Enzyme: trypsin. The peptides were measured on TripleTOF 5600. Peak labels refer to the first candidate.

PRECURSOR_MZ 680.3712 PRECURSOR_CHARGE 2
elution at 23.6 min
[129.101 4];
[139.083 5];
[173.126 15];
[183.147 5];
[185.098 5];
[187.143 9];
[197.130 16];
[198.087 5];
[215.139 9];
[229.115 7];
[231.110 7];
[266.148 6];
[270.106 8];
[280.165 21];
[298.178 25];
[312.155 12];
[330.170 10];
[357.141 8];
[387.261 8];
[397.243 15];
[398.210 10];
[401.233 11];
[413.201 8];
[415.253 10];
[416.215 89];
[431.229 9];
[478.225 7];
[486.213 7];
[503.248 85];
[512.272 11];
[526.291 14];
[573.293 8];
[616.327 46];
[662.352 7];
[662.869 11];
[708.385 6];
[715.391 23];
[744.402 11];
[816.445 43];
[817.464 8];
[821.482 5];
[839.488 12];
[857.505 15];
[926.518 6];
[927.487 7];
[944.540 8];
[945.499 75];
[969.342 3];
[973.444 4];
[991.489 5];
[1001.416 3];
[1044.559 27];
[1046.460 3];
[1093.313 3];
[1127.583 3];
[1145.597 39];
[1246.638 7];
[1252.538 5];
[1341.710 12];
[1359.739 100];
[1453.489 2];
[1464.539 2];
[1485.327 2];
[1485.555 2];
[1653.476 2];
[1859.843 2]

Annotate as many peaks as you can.
parent: 1359.739
y4: 416.215
y5: 503.248
y9: 945.499
y6: 616.327
y8: 816.445
y11: 1145.597
y10: 1044.559
b3-H2O: 298.178
y7: 715.391
b2-H2O: 197.130
b4-H2O: 397.243
b8: 857.505
b5-H2O: 526.291
b8-H2O: 839.488
b7: 744.402
y4-H2O: 398.210
b4: 415.253
a2: 187.143
b2: 215.139
b9: 944.540
int(SPGD): 357.141
a4: 387.261
int(PGD): 270.106
y12: 1246.638
y5-NH3: 486.213
y9-H2O: 927.487
b9-H2O: 926.518
y1-H2O: 129.101
y11-H2O: 1127.583

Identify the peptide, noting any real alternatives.
LTTVETVLSPGDK (99%)

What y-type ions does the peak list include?
y4, y5, y6, y7, y8, y9, y10, y11 and y12.